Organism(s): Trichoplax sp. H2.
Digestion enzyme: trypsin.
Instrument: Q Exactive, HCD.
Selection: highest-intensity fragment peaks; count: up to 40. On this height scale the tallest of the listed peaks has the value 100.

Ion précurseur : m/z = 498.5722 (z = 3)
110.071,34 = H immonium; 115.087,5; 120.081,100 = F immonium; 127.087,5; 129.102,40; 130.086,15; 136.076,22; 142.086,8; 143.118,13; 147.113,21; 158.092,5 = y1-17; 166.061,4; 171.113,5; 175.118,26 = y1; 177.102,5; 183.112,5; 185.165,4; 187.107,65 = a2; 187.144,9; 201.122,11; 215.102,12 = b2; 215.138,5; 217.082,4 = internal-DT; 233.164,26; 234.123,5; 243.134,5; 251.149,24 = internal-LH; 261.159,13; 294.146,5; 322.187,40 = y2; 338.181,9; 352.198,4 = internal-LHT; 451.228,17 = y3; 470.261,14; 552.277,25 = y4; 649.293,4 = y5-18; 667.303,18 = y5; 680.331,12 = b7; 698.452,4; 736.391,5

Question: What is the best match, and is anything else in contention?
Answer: DVLHTGGFDTEFR (prob. 99%)

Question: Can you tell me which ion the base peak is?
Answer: m/z 120.081: F immonium, the immonium ion of phenylalanine.

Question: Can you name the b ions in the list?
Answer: b2 and b7.